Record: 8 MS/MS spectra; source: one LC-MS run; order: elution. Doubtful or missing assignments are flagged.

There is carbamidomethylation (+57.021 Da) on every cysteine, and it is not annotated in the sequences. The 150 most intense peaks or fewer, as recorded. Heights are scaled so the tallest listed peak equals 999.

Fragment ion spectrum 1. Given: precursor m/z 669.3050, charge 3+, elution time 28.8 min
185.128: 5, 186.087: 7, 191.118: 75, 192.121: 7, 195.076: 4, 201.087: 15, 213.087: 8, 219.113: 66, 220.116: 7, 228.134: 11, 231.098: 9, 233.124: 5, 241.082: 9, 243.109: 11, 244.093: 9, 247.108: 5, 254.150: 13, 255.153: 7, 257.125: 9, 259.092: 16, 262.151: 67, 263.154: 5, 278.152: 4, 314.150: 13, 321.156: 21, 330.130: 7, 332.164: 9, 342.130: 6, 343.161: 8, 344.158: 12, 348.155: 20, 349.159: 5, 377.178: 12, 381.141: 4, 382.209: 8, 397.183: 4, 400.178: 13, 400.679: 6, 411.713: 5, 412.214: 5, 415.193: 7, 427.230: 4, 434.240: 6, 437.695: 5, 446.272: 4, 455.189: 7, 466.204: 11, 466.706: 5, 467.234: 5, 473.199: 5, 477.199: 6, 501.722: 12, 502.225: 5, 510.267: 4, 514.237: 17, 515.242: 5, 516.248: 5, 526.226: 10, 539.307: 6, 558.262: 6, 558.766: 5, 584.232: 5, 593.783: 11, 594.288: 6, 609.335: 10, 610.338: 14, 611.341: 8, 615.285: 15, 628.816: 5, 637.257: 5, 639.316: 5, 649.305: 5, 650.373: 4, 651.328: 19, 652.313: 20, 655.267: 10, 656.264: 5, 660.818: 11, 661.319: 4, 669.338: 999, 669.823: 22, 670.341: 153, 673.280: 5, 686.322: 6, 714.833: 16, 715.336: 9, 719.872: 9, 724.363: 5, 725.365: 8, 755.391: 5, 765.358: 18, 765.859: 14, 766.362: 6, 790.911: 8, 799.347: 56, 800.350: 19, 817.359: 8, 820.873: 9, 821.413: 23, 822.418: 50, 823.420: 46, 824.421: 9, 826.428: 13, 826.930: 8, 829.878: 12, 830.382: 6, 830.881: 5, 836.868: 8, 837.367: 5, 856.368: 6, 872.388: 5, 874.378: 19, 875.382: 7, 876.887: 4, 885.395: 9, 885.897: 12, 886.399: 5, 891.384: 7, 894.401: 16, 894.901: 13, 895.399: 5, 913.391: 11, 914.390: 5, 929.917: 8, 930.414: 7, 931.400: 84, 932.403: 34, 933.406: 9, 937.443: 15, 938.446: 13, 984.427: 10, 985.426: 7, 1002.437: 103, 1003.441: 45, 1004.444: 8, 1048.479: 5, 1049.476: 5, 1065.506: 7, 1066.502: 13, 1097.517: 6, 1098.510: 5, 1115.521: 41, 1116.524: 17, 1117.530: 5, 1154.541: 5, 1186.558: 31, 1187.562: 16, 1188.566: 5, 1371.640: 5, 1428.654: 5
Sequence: FAEETGGQALAGGW(ox)THDSR
Confidence in the match: very likely, 90%
Also possible: none
Modified residues: oxidation on W14
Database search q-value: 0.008
Annotated peaks: 1002.44 (y_9+), 931.40 (y_8+), 191.12 (a_2+), 262.15 (y_2+), 219.11 (b_2+), 799.35 (y_6-H2O+), 1003.44 (y_9+ isotope), 1115.52 (y_10+), 932.40 (y_8+ isotope), 1186.56 (y_11+), 348.16 (b_3+), 800.35 (y_6-H2O+ isotope), 874.38 (y_7+), 765.36 (y_15++), 1116.52 (y_10+ isotope), 514.24 (y_4+), 894.40 (y_17++), 259.09 (EE internal), 1187.56 (y_11+ isotope), 714.83 (y_14++), 201.09 (AE internal), 615.29 (y_5+), 765.86 (y_15++ isotope), 400.18 (y_6-H2O++), 894.90 (y_17++ isotope), 344.16 (TGGQ internal), 501.72 (y_9++), 377.18 (y_3+), 829.88 (y_16++), 885.90 (y_17-H2O++ isotope), 466.20 (y_8++), 913.39 (y_8-H2O+), 243.11 (GGQ internal), 593.78 (y_11++), 984.43 (y_9-H2O+), 257.13 (GQA internal), 933.41 (y_8+ 2nd isotope), 885.40 (y_17-H2O++), 231.10 (ET internal), 241.08 (EE-H2O internal), 820.87 (y_16-H2O++), 715.34 (y_14++ isotope), 817.36 (y_6+), 1004.44 (y_9+ 2nd isotope), 929.92 (y_18++), 213.09 (ET-H2O internal), 891.38 (b_9+), 875.38 (y_7+ isotope), 186.09 (GQ internal), 330.13 (AEE internal), 192.12 (a_2+ isotope), 930.41 (y_18++ isotope), 985.43 (y_9-H2O+ isotope), 220.12 (b_2+ isotope), 558.26 (y_10++), 1097.52 (y_10-H2O+), 594.29 (y_11++ isotope), 856.37 (y_7-H2O+), 477.20 (b_4+), 400.68 (y_6-H2O++ isotope), 686.32 (y_13++), 766.36 (y_15++ 2nd isotope), 830.38 (y_16++ isotope), 886.40 (y_17-H2O++ 2nd isotope), 502.23 (y_9++ isotope), 1428.65 (y_14+), 914.39 (y_8-H2O+ isotope), 649.31 (y_12-NH3++), 895.40 (y_17++ 2nd isotope), 1117.53 (y_10+ 2nd isotope), 185.13 (AL internal), 1188.57 (y_11+ 2nd isotope), 349.16 (b_3+ isotope), 437.70 (y_7++), 515.24 (y_4+ isotope), 1371.64 (y_13+), 466.71 (y_8++ isotope), 830.88 (y_16++ 2nd isotope), 558.77 (y_10++ isotope), 263.15 (y_2+ isotope)

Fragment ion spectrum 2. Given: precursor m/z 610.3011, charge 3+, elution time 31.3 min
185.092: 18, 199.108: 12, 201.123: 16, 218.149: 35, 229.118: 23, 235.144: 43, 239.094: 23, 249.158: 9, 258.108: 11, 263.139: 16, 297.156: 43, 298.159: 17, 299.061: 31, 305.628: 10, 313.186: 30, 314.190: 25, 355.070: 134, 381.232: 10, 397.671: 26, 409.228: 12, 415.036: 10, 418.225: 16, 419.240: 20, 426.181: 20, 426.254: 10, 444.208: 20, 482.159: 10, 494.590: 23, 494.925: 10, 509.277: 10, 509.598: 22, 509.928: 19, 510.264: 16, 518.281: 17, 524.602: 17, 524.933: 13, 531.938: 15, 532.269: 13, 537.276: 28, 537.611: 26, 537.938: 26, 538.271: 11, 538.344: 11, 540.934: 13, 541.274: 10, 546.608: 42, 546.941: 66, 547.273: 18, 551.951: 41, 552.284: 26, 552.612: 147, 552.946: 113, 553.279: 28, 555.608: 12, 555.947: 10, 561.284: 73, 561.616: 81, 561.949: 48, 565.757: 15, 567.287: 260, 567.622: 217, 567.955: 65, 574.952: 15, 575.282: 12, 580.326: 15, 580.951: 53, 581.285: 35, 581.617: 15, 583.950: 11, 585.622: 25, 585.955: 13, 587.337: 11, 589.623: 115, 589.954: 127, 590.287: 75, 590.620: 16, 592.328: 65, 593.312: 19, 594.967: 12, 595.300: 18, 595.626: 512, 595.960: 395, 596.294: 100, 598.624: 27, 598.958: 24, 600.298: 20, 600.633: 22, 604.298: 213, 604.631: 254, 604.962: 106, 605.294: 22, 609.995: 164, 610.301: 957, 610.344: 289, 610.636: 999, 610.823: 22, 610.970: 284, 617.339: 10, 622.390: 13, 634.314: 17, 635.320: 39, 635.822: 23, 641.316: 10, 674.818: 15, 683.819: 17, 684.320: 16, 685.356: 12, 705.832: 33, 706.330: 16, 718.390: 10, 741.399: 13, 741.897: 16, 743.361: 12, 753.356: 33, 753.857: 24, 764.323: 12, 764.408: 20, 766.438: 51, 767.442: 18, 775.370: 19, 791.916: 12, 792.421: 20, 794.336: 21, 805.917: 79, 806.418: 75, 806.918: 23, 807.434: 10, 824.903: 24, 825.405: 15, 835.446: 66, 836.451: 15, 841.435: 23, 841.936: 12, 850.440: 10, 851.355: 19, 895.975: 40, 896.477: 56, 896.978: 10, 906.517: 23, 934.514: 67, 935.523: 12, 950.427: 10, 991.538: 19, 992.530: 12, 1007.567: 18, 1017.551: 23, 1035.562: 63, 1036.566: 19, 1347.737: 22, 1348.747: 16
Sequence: YVRPTFAVTPSKPAQE with a calcium ion in place of two protons (+37.947 Da) (unlocalised)
Confidence in the match: very likely, 90%
Also possible: none
Annotated peaks: 610.64 (precursor+++ isotope), 610.30 (precursor+++), 610.97 (precursor+++ 2nd isotope), 604.63 (precursor-H2O+++ isotope), 604.30 (precursor-H2O+++), 604.96 (precursor-H2O+++ 2nd isotope), 934.51 (b_8+), 835.45 (b_7+), 1035.56 (b_9+), 297.16 (PAQ internal), 235.14 (a_2+), 705.83 (y_13++), 313.19 (PSK internal), 397.67 (y_7++), 824.90 (y_15-NH3++), 906.52 (a_8+), 1017.55 (b_9-H2O+), 605.29 (precursor-H2O+++ 3rd isotope), 1347.74 (b_12+), 794.34 (y_7+), 419.24 (b_3+), 764.41 (b_6+), 1036.57 (b_9+ isotope), 775.37 (y_14-NH3++), 1007.57 (a_9+), 298.16 (PAQ internal isotope), 518.28 (b_9++), 418.23 (b_7++), 706.33 (y_13++ isotope), 1348.75 (b_12+ isotope), 263.14 (b_2+), 825.41 (y_15-NH3++ isotope), 836.45 (b_7+ isotope), 935.52 (b_8+ isotope), 617.34 (b_5+), 555.95 (y_15+++), 305.63 (y_5++), 482.16 (y_4+), 509.28 (b_9-H2O++)

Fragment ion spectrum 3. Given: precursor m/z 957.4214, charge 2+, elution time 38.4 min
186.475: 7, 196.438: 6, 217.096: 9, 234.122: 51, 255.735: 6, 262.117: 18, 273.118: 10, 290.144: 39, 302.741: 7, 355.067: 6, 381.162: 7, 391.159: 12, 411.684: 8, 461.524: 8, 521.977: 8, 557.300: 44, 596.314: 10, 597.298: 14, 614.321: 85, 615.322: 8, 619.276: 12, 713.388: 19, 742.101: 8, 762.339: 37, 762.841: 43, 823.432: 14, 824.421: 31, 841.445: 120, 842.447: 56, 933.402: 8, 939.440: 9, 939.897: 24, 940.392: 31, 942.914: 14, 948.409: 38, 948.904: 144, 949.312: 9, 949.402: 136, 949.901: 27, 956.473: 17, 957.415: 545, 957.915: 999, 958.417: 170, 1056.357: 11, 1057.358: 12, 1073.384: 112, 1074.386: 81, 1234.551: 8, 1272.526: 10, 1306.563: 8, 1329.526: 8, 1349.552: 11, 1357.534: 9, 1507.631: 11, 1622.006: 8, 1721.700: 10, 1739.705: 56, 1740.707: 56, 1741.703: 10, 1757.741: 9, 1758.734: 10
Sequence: NFEGGSSAWDQVGPGIDR + a sodium ion in place of a proton (+21.982 Da) (site open)
Confidence in the match: toss-up, 40%
Also possible: none
Annotated peaks: 957.92 (precursor++ isotope), 957.42 (precursor++), 958.42 (precursor++ 2nd isotope), 948.90 (precursor-NH3++), 949.40 (precursor-NH3++ isotope), 841.45 (y_8+), 1073.38 (b_10+), 614.32 (y_6+), 1074.39 (b_10+ isotope), 842.45 (y_8+ isotope), 1740.71 (b_17+ isotope), 1739.71 (b_17+), 234.12 (a_2+), 557.30 (y_5+), 762.84 (y_15++ isotope), 290.14 (y_2+), 948.41 (precursor-H2O++), 762.34 (y_15++), 824.42 (y_8-NH3+), 949.90 (precursor-NH3++ 2nd isotope), 713.39 (y_7+), 262.12 (b_2+), 823.43 (y_8-H2O+), 597.30 (y_6-NH3+), 391.16 (b_3+), 1057.36 (b_10-NH3+ isotope), 1056.36 (b_10-NH3+), 273.12 (y_2-NH3+), 1721.70 (b_17-H2O+), 596.31 (y_6-H2O+), 1741.70 (b_17+ 2nd isotope), 1357.53 (b_13+), 615.32 (y_6+ isotope)

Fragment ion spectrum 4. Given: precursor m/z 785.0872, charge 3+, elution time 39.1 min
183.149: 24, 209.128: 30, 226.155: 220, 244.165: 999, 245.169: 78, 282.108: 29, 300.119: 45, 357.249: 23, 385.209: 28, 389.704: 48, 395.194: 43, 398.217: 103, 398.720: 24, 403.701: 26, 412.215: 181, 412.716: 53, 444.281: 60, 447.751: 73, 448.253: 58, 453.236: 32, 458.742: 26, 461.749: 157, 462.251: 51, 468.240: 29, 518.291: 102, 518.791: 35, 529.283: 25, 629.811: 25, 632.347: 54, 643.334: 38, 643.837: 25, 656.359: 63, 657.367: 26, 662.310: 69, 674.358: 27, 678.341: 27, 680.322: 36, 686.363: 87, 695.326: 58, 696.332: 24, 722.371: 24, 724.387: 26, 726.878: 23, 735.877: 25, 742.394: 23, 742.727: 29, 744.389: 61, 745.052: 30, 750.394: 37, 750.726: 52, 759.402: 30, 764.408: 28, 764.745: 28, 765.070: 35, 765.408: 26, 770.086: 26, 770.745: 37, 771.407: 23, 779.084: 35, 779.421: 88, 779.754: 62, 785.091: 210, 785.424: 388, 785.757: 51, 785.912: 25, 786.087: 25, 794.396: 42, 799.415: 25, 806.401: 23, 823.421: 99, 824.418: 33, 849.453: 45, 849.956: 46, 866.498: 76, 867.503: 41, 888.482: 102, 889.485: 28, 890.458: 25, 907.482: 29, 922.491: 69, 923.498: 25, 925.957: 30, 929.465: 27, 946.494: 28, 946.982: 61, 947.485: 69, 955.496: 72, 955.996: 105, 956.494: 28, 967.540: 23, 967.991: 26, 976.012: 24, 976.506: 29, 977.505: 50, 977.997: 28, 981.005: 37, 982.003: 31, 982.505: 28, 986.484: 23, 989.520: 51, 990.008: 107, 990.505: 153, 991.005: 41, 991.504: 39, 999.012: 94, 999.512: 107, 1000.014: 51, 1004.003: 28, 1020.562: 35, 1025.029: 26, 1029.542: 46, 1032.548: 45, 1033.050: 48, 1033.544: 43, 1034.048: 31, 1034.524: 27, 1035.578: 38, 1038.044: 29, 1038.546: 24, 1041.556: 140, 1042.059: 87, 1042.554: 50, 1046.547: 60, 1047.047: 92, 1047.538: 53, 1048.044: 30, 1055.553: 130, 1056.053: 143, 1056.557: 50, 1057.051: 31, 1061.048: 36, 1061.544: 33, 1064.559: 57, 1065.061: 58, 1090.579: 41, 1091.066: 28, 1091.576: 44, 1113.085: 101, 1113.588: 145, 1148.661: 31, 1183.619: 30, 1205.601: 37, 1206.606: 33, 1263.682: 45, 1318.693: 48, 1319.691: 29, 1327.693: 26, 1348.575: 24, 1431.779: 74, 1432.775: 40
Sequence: unassigned

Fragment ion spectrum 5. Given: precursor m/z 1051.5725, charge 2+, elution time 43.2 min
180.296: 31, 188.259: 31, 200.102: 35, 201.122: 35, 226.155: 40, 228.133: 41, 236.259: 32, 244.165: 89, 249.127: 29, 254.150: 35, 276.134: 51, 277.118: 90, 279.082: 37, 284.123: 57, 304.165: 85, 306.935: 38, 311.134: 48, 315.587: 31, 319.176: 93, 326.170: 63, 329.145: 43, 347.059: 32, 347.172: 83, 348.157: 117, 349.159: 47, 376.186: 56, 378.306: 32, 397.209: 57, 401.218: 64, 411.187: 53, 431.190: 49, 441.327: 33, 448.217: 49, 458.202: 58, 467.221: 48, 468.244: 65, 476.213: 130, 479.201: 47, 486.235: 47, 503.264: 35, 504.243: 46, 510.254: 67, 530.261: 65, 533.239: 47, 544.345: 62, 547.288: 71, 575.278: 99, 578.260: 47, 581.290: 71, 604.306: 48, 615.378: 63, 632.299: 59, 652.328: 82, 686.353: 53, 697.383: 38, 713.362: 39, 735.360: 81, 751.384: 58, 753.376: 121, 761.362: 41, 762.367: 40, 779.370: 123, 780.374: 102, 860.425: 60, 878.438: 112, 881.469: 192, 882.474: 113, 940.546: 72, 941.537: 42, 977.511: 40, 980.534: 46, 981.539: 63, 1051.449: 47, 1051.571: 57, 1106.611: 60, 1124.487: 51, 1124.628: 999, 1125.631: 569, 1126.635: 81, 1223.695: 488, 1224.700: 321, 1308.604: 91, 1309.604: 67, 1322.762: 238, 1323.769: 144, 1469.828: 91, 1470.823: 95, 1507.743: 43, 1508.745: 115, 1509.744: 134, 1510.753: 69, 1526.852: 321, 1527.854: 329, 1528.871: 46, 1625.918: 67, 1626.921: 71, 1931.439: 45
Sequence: AGAFEVGFVVPSPEVAATKPK via the M+1 peak
Confidence in the match: near certain, 99%
Also possible: none
Modified residues: none
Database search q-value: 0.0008
Annotated peaks: 1124.63 (y_11+), 1125.63 (y_11+ isotope), 1223.70 (y_12+), 1527.85 (y_15+ isotope), 1526.85 (y_15+), 1224.70 (y_12+ isotope), 1322.76 (y_13+), 1323.77 (y_13+ isotope), 476.21 (b_5+), 779.37 (b_8+), 348.16 (AFE internal), 878.44 (b_9+), 780.37 (b_8+ isotope), 575.28 (b_6+), 1470.82 (y_14+ isotope), 319.18 (a_4+), 1469.83 (y_14+), 277.12 (FE internal), 244.17 (y_2+), 304.17 (VGF internal), 347.17 (b_4+), 1126.64 (y_11+ 2nd isotope), 940.55 (y_9+), 1626.92 (y_16+ isotope), 547.29 (a_6+), 581.29 (PSPEVA internal), 510.25 (PSPEV internal), 1625.92 (y_16+), 468.24 (PEVAA internal), 326.17 (PEV internal), 615.38 (y_6+), 544.35 (y_5+), 860.43 (b_9-H2O+), 1106.61 (y_11-H2O+), 632.30 (b_7+), 458.20 (b_5-H2O+), 397.21 (PEVA internal), 376.19 (FEV internal), 411.19 (PSPE internal), 276.13 (GAF internal), 448.22 (a_5+), 604.31 (a_7+), 349.16 (AFE internal isotope), 761.36 (b_8-H2O+), 226.16 (y_2-H2O+), 762.37 (b_8-H2O+ isotope), 977.51 (b_10+), 200.10 (b_3+)

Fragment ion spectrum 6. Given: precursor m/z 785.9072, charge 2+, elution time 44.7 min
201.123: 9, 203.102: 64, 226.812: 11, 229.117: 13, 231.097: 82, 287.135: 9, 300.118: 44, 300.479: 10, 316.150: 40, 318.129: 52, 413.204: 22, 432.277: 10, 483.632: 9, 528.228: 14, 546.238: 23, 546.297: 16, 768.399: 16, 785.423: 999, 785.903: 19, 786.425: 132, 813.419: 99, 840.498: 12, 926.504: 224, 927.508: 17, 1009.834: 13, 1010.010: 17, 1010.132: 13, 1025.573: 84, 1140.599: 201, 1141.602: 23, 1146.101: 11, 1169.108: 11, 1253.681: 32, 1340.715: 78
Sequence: TESIDVLD(-h2o)GLGSNIR
Confidence in the match: likely, 80%
Also possible: none
Annotated peaks: 926.50 (y_9+), 1140.60 (y_11+), 813.42 (y_8+), 1025.57 (y_10+), 231.10 (b_2+), 1340.72 (y_13+), 203.10 (a_2+), 318.13 (b_3+), 300.12 (b_3-H2O+), 316.15 (SID internal), 1253.68 (y_12+), 1141.60 (y_11+ isotope), 546.24 (b_5+), 413.20 (b_4-H2O+), 785.90 (precursor++), 927.51 (y_9+ isotope), 546.30 (y_5+), 528.23 (b_5-H2O+), 229.12 (ID internal), 201.12 (SI internal)

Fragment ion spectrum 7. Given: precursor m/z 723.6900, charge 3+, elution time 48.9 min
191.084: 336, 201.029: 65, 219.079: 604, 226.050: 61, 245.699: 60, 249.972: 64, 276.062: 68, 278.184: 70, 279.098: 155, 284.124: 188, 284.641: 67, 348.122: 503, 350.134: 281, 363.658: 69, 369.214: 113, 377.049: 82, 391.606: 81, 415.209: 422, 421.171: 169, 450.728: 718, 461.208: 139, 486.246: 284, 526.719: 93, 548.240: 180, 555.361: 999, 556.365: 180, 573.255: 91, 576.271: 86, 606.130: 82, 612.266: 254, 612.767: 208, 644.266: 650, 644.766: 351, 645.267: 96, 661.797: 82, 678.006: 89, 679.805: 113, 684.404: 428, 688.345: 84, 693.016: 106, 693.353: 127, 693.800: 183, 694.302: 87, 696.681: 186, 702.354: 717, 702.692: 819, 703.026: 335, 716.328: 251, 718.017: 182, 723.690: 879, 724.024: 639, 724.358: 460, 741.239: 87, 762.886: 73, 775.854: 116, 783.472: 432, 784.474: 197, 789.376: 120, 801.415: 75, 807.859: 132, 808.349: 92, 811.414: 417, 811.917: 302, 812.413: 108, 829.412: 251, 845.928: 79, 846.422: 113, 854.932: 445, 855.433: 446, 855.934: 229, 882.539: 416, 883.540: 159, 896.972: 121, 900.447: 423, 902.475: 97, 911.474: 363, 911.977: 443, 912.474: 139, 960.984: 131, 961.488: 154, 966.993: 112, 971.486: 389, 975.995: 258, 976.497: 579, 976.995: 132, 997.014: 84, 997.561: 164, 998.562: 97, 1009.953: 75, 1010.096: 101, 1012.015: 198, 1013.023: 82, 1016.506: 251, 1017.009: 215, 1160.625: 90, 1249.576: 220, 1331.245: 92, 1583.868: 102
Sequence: M(ox)AEISPALAAYDVVEPVALR with a calcium ion in place of two protons (+37.947 Da); the site is not settled
Confidence in the match: very likely, 90%
Also possible: none
Annotated peaks: 555.36 (y_5+), 723.69 (precursor+++), 702.69 (precursor-CH4SO+++ isotope), 702.35 (precursor-CH4SO+++), 724.02 (precursor+++ isotope), 219.08 (b_2+), 976.50 (y_18++ isotope), 348.12 (b_3+), 724.36 (precursor+++ 2nd isotope), 855.43 (y_16++ isotope), 854.93 (y_16++), 911.98 (y_17++ isotope), 783.47 (y_7+), 684.40 (y_6+), 900.45 (b_9+), 811.41 (y_15++), 882.54 (y_8+), 971.49 (b_10+), 911.47 (y_17++), 191.08 (a_2+), 703.03 (precursor-CH4SO+++ 2nd isotope), 811.92 (y_15++ isotope), 976.00 (y_18++), 716.33 (b_7+), 829.41 (b_8+), 855.93 (y_16++ 2nd isotope), 784.47 (y_7+ isotope), 284.12 (b_3-CH4SO+), 718.02 (precursor-NH3+++), 548.24 (b_5+), 556.37 (y_5+ isotope), 883.54 (y_8+ isotope), 912.47 (y_17++ 2nd isotope), 461.21 (b_4+), 977.00 (y_18++ 2nd isotope), 369.21 (ISPA internal), 846.42 (y_16-NH3++), 966.99 (y_18-H2O++), 812.41 (y_15++ 2nd isotope), 902.48 (y_17-H2O++), 845.93 (y_16-H2O++), 801.42 (a_8+), 762.89 (y_14++), 278.18 (y_5++)

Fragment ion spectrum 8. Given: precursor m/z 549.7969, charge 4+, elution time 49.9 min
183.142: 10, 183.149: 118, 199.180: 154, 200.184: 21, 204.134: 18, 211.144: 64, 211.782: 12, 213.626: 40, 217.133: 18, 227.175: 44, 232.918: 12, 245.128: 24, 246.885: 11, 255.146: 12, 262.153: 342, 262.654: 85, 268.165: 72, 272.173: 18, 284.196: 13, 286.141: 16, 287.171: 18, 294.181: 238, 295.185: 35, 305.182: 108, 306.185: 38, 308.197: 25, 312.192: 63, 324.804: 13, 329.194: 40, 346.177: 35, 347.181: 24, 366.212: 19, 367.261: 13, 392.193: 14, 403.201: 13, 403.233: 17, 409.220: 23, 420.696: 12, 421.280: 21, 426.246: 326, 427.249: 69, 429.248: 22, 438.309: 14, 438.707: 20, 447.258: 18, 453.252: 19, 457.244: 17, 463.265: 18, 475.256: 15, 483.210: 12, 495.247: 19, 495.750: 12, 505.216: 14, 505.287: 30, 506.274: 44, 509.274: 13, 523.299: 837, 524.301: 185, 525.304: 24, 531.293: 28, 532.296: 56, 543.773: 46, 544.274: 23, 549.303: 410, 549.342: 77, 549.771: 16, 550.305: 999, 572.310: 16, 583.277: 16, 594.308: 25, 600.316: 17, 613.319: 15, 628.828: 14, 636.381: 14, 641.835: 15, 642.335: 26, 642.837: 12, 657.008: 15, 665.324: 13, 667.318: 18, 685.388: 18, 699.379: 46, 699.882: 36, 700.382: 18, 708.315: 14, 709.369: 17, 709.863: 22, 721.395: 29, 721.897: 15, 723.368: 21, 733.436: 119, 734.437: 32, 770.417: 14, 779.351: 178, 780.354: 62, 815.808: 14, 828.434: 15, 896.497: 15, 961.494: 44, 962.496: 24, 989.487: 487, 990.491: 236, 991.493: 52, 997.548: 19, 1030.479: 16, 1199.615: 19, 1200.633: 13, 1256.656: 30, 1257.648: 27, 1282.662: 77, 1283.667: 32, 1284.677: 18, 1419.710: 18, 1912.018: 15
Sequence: LIGDVDAAPIPLTYPIPPGPR with an aluminium ion in place of three protons (+23.958 Da) (unlocalised)
Confidence in the match: very likely, 90%
Also possible: none
Annotated peaks: 523.30 (y_5+), 989.49 (b_10+), 262.15 (y_5++), 426.25 (y_4+), 294.18 (PLT-H2O internal), 990.49 (b_10+ isotope), 524.30 (y_5+ isotope), 779.35 (b_8+), 199.18 (a_2+), 733.44 (y_7+), 183.15 (PI-CO internal), 262.65 (y_5++ isotope), 1282.66 (b_13-H2O+), 427.25 (y_4+ isotope), 211.14 (PI internal), 312.19 (PLT internal), 780.35 (b_8+ isotope), 991.49 (b_10+ 2nd isotope), 506.27 (y_5-NH3+), 227.18 (b_2+), 961.49 (a_10+), 213.63 (y_4++), 329.19 (y_3+), 295.19 (PLT-H2O internal isotope), 734.44 (y_7+ isotope), 1283.67 (b_13-H2O+ isotope), 308.20 (PIP internal), 962.50 (a_10+ isotope), 525.30 (y_5+ 2nd isotope), 409.22 (y_4-NH3+), 421.28 (PIPL internal), 200.18 (a_2+ isotope), 997.55 (y_9+), 1199.62 (b_12+), 272.17 (y_2+), 685.39 (PIPLTY internal), 1284.68 (b_13-H2O+ 2nd isotope), 572.31 (PLTYP internal), 286.14 (VDA internal), 475.26 (PLTY internal), 896.50 (y_8+), 708.32 (b_7+), 636.38 (y_6+), 284.20 (b_3+), 255.15 (y_2-NH3+)

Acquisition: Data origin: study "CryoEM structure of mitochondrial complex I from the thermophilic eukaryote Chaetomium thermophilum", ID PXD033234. Material from Thermochaetoides thermophila was analysed. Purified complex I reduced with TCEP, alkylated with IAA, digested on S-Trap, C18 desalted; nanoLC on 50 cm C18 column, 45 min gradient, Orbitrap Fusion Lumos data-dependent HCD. Sample conditions: material: purified mitochondrial complex I. The protein sample was treated with trypsin for digestion. Spectra from Orbitrap Fusion Lumos, fragmentation method HCD.